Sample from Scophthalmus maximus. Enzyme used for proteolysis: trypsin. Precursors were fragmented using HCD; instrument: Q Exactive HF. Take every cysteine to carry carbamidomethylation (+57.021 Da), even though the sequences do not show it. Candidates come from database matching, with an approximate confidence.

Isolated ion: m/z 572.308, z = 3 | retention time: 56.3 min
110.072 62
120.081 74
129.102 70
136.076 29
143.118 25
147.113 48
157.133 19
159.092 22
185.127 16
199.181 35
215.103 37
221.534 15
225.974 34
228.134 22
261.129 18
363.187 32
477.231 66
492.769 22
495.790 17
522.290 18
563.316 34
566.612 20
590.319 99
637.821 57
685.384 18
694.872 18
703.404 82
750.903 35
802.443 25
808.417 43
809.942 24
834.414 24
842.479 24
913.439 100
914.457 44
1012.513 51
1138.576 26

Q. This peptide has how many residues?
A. It has 15 residues.

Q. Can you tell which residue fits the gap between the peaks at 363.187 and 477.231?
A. Difference 114.044, in line with asparagine (N) (residue mass 114.043).

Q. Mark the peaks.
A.
110.072  imm. H
129.102  y1-H2O
136.076  imm. Y
147.113  y1
215.103  b2
228.134  LN internal
363.187  y3
477.231  y4
590.319  y5
637.821  y11 2+
685.384  y6-H2O
703.404  y6
750.903  y13 2+
808.417  y14 2+
913.439  b8
1012.513  b9

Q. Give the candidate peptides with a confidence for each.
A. VDLLHDYGVILNSEK
Probability correct: 0.99